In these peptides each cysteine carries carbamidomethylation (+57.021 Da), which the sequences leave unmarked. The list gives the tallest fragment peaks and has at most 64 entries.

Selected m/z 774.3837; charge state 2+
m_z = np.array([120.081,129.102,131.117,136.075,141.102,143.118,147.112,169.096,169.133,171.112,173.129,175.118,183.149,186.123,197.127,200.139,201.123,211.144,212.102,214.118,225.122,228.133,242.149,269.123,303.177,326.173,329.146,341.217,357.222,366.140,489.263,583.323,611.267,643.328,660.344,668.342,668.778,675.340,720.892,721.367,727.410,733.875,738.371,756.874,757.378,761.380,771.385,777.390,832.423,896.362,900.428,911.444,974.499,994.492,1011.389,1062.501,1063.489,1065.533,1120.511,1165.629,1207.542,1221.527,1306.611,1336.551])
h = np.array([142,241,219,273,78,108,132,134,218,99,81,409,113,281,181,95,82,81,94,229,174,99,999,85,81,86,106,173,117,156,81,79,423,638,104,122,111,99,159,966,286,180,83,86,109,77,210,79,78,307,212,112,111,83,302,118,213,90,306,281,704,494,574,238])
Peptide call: LQVSGYEQPGWQR (prob. 0.99)
Modifications: none; Formula: C69H102N20O21; Precursor error: +0.0 ppm; Bonds covered: 9 of 12; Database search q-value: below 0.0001; Precursor neutral mass: 1546.753 Da; Stretches of unproven order: L1-Q2, P9-W11
Annotated peaks:
136.075 imm. Y
175.118 y1+
225.122 b2-NH3+
242.149 b2+
303.177 y2+
341.217 b3+
643.328 y5+
771.385 y6+
900.428 y7+
1063.489 y8+
1120.511 y9+
1207.542 y10+
1306.611 y11+
Further peaks fit a co-eluting peptide: NVDPLDGGGQFCDR [z=2] - b2+ 214.118, b3+ 329.146, y8+ 896.362, y9+ 1011.389, y11+ 1221.527, y12+ 1336.551

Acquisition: Conditions of this sample: organism: Synechococcus; treatment: cyanophage infection. Peptides were generated by digestion with trypsin. The fragmentation method was HCD, and the measurements were made on Q Exactive.